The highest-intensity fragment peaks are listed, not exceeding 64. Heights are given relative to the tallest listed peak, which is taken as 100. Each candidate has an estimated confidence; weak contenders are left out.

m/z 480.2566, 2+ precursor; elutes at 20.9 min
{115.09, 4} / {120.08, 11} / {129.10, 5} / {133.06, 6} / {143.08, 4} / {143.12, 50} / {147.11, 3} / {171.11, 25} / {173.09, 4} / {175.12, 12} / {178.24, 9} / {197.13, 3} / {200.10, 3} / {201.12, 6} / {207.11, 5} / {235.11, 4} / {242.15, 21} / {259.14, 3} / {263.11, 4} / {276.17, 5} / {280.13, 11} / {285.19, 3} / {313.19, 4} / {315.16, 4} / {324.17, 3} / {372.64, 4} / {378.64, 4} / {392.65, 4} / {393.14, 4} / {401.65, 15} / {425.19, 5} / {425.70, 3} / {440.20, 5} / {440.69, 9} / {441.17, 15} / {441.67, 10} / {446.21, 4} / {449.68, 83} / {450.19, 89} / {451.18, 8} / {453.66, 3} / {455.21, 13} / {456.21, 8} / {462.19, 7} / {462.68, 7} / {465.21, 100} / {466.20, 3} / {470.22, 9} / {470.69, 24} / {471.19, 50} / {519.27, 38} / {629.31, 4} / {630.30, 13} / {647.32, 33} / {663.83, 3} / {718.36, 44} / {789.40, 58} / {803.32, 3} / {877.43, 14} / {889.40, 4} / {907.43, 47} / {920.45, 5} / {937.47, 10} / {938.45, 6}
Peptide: GLAAQGWTR
Estimated confidence: 0.99
Elemental formula: C42H66N14O12
Theoretical neutral mass: 958.4985 Da
Precursor error: +0.2 ppm
Backbone bonds with an ion: 6 of 8
Source protein: Uncharacterized protein (I4F81_012181, A0ACC3CIL1)
Protein positions: 140-148
Explained peaks: 143.12 -> a2; 171.11 -> b2; 175.12 -> y1; 242.15 -> b3; 259.14 -> y2-NH3; 276.17 -> y2; 285.19 -> a4; 313.19 -> b4; 315.16 -> y5-H2O(2+); 519.27 -> y4; 629.31 -> y5-H2O; 630.30 -> y5-NH3; 647.32 -> y5; 718.36 -> y6; 789.40 -> y7

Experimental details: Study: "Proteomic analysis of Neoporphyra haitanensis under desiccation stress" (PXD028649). The sample derives from Pyropia haitanensis. The study asks how the intertidal red alga Neoporphyra haitanensis responds at the protein level to desiccation and rehydration cycling. Thalli were air-dried to set relative water contents and then rehydrated. These runs compare fully hydrated thalli with thalli dried to 5% relative water content, using label-free proteomics. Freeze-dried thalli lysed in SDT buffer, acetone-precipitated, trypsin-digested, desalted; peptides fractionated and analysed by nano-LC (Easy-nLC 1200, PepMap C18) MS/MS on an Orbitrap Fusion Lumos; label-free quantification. Conditions of this sample: material: thalli; treatment: desiccation to 5% relative water content. Digestion enzyme: trypsin. Precursors were fragmented using HCD; instrument: Orbitrap Fusion Lumos.